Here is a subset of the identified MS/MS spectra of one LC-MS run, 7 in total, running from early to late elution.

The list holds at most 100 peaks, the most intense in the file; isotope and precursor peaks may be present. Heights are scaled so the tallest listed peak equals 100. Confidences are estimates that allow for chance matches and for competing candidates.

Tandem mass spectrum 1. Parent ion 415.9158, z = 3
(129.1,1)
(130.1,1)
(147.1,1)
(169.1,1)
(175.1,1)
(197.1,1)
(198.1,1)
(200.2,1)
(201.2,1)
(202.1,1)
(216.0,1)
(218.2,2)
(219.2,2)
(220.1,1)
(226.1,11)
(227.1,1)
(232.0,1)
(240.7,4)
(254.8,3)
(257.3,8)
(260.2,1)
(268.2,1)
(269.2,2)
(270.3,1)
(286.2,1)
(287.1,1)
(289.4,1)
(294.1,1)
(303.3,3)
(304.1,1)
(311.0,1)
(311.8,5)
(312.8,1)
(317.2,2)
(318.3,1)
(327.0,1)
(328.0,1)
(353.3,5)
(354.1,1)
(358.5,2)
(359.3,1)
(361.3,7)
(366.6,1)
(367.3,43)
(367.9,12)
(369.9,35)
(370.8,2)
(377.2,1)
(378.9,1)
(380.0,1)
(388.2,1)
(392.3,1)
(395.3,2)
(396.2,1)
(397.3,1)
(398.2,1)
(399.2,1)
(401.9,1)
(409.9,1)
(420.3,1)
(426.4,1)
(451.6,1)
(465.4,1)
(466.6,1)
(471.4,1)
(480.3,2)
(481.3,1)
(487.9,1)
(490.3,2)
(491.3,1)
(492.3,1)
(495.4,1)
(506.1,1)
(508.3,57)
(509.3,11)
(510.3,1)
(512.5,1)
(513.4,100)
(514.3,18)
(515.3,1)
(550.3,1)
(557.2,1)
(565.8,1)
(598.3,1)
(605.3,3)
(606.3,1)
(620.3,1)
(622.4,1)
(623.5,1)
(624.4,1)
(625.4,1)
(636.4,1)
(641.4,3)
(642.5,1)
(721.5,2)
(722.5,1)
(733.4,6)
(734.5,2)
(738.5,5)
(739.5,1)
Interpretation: GHSLLPQPVGLK (0.90)
Fragment matches: 513.4 [y5]; 508.3 [b5]; 367.3 [b7^2]; 369.9 [y7^2]; 514.3 [y5 iso1]; 509.3 [b5 iso1]; 257.3 [y5^2]; 733.4 [b7]; 738.5 [y7]; 641.4 [y6]; 303.3 [b6^2]; 605.3 [b6]; 254.8 [b5^2]; 490.3 [b5-18]; 721.5 [y7-17]; 480.3 [a5]; 734.5 [b7 iso1]; 739.5 [y7 iso1]; 722.5 [y7-17 iso1]; 642.5 [y6 iso1]; 491.3 [b5-18 iso1]; 606.3 [b6 iso1]

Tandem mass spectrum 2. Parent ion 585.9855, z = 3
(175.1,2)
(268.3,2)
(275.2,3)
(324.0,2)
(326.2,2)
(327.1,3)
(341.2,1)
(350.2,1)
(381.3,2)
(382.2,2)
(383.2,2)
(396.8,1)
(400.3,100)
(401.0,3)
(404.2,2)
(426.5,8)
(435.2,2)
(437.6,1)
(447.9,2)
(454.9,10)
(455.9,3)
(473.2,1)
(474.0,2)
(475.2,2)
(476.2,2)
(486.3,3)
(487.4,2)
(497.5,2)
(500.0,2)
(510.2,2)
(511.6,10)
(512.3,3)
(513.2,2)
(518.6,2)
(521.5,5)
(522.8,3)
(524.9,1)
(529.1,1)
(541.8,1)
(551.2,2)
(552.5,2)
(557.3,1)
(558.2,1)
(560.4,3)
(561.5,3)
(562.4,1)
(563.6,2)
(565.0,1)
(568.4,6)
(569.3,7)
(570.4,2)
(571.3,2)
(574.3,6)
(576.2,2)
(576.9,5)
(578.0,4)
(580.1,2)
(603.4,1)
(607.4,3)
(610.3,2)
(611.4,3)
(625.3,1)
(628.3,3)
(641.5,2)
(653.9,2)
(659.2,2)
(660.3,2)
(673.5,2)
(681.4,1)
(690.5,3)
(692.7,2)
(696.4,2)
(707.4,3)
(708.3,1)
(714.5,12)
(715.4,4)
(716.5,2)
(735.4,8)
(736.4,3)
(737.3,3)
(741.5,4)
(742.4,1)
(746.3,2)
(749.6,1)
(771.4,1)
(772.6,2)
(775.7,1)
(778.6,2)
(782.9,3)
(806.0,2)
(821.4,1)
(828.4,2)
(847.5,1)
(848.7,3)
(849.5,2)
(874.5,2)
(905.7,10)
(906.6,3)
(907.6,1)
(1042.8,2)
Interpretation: RSLEVEHGLFIAEGAK (0.99)
Fragment matches: 714.5 [b6]; 905.7 [y9]; 511.6 [b9^2]; 454.9 [b8^2]; 735.4 [y7]; 568.4 [b5-17]; 741.5 [b13^2]; 715.4 [b6 iso1]; 906.6 [y9 iso1]; 736.4 [y7 iso1]; 848.7 [y8]; 486.3 [b4]; 275.2 [y3]; 641.5 [b11^2]; 849.5 [y8 iso1]

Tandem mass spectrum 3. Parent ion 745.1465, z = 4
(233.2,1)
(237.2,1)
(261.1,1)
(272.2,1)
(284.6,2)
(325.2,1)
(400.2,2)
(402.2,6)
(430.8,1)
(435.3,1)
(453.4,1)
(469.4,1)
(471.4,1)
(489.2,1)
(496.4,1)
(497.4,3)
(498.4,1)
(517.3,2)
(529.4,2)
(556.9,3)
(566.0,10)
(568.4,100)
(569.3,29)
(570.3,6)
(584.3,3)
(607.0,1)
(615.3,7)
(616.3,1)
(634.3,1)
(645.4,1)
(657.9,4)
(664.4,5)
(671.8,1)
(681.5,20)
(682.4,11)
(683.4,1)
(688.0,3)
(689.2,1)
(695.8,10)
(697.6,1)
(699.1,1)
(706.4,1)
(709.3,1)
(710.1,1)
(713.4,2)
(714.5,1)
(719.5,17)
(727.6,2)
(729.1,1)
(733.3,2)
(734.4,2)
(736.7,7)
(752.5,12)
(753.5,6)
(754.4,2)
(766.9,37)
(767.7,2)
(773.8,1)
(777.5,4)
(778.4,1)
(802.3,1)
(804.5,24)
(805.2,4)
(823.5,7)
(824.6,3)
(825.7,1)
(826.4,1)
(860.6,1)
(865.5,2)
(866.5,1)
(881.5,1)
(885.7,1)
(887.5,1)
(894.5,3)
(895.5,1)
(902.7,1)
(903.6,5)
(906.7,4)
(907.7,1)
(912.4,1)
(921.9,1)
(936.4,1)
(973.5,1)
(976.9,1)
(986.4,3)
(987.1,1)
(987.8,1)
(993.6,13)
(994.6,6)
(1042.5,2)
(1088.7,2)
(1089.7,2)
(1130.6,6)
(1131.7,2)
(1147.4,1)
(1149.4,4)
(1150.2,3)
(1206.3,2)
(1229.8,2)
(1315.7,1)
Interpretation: ASAPRPAVDHRPSDAELAEIAAALPAQPR (0.90)
Fragment matches: 568.4 [y5]; 766.9 [b23^3]; 569.3 [y5 iso1]; 804.5 [b24^3]; 681.5 [y6]; 719.5 [b21^3]; 752.5 [y7]; 682.4 [y6 iso1]; 695.8 [b20^3]; 823.5 [y8]; 753.5 [y7 iso1]; 664.4 [y6-17]; 1149.4 [b23^2]; 824.6 [y8 iso1]; 894.5 [y9]; 734.4 [y7-18]; 865.5 [b9]; 895.5 [y9 iso1]; 866.5 [b9 iso1]

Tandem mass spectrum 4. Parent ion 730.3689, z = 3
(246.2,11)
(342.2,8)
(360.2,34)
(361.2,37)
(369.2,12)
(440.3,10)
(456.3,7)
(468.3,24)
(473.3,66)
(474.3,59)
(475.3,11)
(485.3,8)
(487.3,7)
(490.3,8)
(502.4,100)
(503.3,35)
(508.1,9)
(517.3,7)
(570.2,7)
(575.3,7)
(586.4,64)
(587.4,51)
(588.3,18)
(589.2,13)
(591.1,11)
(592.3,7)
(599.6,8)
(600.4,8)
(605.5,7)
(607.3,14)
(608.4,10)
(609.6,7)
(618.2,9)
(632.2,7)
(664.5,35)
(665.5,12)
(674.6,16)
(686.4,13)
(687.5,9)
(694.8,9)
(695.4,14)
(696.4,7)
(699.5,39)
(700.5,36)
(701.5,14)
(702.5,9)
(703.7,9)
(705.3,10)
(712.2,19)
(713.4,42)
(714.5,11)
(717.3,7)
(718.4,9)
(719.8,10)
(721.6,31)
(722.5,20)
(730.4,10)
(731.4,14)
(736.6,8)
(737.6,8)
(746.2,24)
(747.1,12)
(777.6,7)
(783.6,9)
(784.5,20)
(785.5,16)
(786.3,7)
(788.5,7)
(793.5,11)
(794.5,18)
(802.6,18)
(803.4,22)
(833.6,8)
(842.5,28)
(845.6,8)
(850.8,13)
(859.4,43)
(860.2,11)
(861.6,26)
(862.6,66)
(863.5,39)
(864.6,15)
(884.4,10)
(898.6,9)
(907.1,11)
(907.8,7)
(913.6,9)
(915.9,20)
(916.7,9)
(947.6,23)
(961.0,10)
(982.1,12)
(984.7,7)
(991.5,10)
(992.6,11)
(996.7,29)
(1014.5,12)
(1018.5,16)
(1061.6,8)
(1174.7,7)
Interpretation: YGGTEVKYDGQEYLLLNAR (0.99)
Fragment matches: 473.3 [y4]; 862.6 [y7]; 586.4 [y5]; 859.4 [b15^2]; 699.5 [y6]; 863.5 [y7 iso1]; 361.2 [b4-18]; 664.5 [b12^2]; 360.2 [y3]; 802.6 [b14^2]; 607.3 [b6]; 793.5 [b14-18^2]; 246.2 [y2]; 991.5 [y8]; 490.3 [b5-18]; 342.2 [y3-18]; 845.6 [y7-17]; 717.3 [b7-18]; 456.3 [y4-17]

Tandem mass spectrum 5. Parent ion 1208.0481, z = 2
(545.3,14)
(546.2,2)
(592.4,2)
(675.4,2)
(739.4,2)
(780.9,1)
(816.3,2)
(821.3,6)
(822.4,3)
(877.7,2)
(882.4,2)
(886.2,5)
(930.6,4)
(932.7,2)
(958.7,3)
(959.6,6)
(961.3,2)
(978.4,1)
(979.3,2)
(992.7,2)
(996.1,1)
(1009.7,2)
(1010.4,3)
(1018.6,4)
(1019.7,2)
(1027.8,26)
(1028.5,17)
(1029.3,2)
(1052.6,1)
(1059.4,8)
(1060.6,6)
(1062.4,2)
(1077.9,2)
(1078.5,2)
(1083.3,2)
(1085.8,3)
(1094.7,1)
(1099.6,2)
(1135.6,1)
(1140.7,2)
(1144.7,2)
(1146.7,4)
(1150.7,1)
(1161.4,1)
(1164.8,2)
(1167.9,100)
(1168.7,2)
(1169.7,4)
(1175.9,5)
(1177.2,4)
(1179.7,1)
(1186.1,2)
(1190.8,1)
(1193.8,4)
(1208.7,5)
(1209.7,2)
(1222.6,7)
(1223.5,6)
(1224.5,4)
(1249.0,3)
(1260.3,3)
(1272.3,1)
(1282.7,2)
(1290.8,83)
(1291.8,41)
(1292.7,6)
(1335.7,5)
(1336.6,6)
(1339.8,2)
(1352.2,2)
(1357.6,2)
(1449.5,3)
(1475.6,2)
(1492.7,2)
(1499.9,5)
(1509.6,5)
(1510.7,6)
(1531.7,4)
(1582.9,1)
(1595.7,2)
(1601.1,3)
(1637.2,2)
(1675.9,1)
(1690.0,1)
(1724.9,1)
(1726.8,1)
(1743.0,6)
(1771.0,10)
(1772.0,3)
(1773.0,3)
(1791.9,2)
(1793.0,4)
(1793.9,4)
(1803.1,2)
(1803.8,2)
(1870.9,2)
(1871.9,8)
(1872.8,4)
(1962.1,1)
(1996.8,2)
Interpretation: FVDPADGNTYLYTHFEPADSR (0.99)
Fragment matches: 1027.8 [y18^2]; 545.3 [y5]; 1771.0 [y15]; 1059.4 [y9]; 1222.6 [y10]; 1223.5 [y10 iso1]; 1060.6 [y9 iso1]; 821.3 [y7]; 1335.7 [y11]; 1772.0 [y15 iso1]; 822.4 [y7 iso1]; 816.3 [b8]; 1870.9 [b16]; 546.2 [y5 iso1]

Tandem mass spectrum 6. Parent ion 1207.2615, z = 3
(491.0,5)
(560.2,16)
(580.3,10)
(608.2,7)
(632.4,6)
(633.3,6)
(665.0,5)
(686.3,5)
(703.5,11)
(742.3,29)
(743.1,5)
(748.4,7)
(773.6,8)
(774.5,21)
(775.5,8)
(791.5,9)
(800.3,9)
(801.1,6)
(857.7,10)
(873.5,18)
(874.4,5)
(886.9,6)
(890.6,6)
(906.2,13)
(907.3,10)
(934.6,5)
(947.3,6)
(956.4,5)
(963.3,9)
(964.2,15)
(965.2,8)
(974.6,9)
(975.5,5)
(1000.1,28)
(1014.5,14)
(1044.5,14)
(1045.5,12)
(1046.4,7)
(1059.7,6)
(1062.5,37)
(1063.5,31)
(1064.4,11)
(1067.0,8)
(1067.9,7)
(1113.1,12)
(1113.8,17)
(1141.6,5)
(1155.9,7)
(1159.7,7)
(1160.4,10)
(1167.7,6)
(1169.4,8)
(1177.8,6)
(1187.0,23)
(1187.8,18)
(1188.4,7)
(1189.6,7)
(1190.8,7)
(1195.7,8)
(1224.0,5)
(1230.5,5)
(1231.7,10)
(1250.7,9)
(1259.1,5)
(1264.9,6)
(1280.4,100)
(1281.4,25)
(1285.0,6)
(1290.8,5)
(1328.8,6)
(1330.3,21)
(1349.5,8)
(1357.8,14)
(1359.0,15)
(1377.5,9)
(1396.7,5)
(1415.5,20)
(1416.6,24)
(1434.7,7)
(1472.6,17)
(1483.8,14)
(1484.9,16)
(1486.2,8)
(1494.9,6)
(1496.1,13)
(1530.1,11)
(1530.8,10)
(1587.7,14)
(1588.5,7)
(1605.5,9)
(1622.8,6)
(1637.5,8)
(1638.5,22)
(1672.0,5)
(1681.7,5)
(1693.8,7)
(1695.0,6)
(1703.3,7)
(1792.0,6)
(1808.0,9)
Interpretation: AFQTDDLDGVWFVQALTNDPQVNATVAAEAEKR (0.99)
Fragment matches: 1062.5 [b10]; 1063.5 [b10 iso1]; 1187.0 [y22^2]; 774.5 [y7]; 1415.5 [y26^2]; 873.5 [y8]; 1484.9 [y14 iso1]; 964.2 [y18^2]; 1483.8 [y14]; 1044.5 [b10-18]; 1357.8 [y25^2]; 906.2 [b8]; 1113.1 [y21^2]; 703.5 [y6]; 907.3 [b8 iso1]; 580.3 [y11^2]; 963.3 [b9]; 974.6 [y9]; 791.5 [b7 or y22^3]; 1637.5 [y30^2]; 775.5 [y7 iso1]; 1159.7 [y11]; 1693.8 [b15]; 1695.0 [b15 iso1]; 1622.8 [b14]; 632.4 [y5]; 1230.5 [b11-18]; 1141.6 [y11-18]; 975.5 [y9 iso1]; 874.4 [y8 iso1]

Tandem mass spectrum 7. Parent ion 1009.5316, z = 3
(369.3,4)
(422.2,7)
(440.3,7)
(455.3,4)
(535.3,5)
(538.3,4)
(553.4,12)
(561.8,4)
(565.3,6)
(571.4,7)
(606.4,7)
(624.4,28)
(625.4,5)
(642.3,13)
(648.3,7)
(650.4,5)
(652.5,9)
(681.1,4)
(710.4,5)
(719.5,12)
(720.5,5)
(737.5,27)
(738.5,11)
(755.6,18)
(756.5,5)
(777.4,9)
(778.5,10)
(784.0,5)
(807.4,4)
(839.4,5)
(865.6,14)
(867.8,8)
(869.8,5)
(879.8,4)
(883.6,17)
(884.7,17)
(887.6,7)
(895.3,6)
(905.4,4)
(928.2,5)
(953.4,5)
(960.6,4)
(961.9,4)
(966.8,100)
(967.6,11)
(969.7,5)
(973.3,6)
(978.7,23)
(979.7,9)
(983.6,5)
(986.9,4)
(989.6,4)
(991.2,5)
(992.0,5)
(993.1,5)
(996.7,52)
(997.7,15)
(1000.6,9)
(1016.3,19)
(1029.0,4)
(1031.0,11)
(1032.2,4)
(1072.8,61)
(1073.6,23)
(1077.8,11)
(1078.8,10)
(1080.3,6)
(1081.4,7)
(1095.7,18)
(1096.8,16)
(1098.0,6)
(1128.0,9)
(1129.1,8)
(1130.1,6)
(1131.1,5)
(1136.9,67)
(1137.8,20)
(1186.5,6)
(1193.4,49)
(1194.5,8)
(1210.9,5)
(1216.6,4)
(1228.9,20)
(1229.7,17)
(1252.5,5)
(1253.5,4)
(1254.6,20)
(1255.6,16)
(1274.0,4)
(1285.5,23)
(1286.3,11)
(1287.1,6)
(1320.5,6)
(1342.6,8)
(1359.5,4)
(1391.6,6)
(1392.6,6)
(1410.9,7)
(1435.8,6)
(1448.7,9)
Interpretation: TAATILALQLVPTTLAGHPFWNYEGDAR (0.90)
Fragment matches: 966.8 [y17^2]; 1136.9 [y20^2]; 1072.8 [y19^2]; 996.7 [b10]; 1193.4 [y21^2]; 624.4 [b7-18]; 737.5 [b8-18]; 978.7 [b10-18]; 1285.5 [y23^2]; 1254.6 [y10]; 1228.9 [y22^2]; 1016.3 [y18^2]; 755.6 [b8]; 1095.7 [b11]; 883.6 [b9]; 1255.6 [y10 iso1]; 997.7 [b10 iso1]; 865.6 [b9-18]; 642.3 [b7]; 553.4 [b6-18]; 738.5 [b8-18 iso1]; 1077.8 [b11-18]; 1448.7 [y12]; 867.8 [y15^2]; 440.3 [b5-18]; 571.4 [b6]; 710.4 [y6]; 625.4 [b7-18 iso1]; 756.5 [b8 iso1]; 807.4 [y7-17]

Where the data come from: Source organism: Cutibacterium granulosum DSM 20700. Cleaved with trypsin. Acquired on Orbitrap Fusion Lumos with CID. Fragment m/z values are accurate only to about 0.5.